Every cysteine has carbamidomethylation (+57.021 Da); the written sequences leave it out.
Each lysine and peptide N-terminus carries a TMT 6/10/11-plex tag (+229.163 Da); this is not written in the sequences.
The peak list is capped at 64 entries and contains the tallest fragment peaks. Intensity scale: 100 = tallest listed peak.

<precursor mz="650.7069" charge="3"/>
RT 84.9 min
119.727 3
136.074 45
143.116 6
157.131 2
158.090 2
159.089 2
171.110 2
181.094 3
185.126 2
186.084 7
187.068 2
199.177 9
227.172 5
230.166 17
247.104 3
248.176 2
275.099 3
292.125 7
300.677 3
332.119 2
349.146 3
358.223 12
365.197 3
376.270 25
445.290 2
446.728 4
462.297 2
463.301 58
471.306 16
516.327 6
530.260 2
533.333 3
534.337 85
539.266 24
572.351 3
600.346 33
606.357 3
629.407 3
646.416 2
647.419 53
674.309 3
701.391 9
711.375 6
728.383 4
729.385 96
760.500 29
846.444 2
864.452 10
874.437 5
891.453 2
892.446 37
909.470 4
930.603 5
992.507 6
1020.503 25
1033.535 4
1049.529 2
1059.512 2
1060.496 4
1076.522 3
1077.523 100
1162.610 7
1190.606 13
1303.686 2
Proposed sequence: QLEEYQGILLASK
Match probability: 99%
Mods: only the fixed ones | Theoretical neutral mass: 1949.1239 Da | Share of listed intensity explained: 90% | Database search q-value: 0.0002 | From protein: Protein phosphatase Slingshot homolog 2 (Ssh2, Q5SW75) | Position in protein: 438-450 | Organism: Mus musculus
Assigned peaks:
136.074,Y immonium
143.116,int GI-CO
157.131,int LA-CO
158.090,int QG-CO
171.110,int GI
185.126,int LA
186.084,int QG
199.177,int IL-CO
227.172,int IL
230.166,cleaved tag
292.125,int YQ
349.146,int YQG
358.223,b1
376.270,y1
445.290,y2-H2O
463.301,y2
471.306,b2
516.327,y3-H2O
534.337,y3
572.351,a3
600.346,b3
629.407,y4-H2O
647.419,y4
701.391,a4
711.375,b4-H2O
729.385,b4
760.500,y5
864.452,a5
874.437,b5-H2O
892.446,b5
930.603,y7
992.507,a6
1020.503,b6
1049.529,a7
1059.512,b7-H2O
1060.496,b7-NH3
1077.523,b7
1162.610,a8
1190.606,b8
1303.686,b9

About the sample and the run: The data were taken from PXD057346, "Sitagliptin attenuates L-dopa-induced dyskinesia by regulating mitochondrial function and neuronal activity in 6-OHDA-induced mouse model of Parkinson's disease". The sample comes from Mus musculus. Sample conditions: run type: fraction series; material: striatum; mixed conditions: vehicle + L-dopa and sitagliptin + L-dopa; fraction: fraction 07. Protease: trypsin. The instrument in this experiment was Orbitrap Exploris 240; ions were fragmented by HCD.